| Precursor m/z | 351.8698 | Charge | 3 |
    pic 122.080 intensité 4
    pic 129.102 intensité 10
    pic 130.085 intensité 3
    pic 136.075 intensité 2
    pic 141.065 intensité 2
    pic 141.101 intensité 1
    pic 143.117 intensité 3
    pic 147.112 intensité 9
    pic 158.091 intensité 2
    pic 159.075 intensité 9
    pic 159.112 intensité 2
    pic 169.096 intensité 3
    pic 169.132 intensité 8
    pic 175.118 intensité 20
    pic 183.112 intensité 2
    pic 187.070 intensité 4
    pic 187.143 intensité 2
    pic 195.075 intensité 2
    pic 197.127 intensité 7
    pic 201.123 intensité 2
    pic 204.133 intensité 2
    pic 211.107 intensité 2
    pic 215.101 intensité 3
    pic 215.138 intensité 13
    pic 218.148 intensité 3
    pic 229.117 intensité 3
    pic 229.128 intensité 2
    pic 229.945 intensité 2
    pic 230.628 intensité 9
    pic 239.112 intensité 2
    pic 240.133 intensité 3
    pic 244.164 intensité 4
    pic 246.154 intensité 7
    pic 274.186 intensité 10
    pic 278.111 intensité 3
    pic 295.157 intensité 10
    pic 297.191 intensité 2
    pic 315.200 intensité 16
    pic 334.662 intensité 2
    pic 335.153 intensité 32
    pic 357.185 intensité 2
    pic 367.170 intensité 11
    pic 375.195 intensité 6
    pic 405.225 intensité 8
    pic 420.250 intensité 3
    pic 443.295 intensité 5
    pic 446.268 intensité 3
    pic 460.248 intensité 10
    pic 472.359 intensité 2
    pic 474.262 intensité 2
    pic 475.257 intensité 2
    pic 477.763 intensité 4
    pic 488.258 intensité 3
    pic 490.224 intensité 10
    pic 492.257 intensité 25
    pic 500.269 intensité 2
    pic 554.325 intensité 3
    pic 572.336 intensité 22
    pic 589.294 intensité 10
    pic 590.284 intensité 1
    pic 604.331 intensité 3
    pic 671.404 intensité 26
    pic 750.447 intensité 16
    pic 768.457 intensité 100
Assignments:
147.112: y1
244.164: y2
315.200: y3
443.295: y4
572.336: y5
671.404: y6
768.457: y7
420.250: y8(2+)
477.763: y9(2+)
215.101: b2
129.102: y1-H2O
130.085: y1-NH3
297.191: y3-H2O
554.325: y5-H2O
750.447: y7-H2O
141.101: int AP-CO
159.075: int DA-CO
169.096: int AP
169.132: int PV-CO
187.070: int DA
197.127: int PV
201.123: int VE-CO
211.107: int VE-H2O
229.117: int VE
Hits:
- VDAPVEKAPK: 0.80
- VDAPVEKPAK: 0.10
Observed mass: 1052.588 Da

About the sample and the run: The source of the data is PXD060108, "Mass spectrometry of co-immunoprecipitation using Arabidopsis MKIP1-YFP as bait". The sample analysed here came from Arabidopsis thaliana. Peptides were generated by digestion with trypsin. Spectra were acquired on Q Exactive. Fragment m/z values are singly charged equivalents where a charge could be assigned, and as recorded otherwise.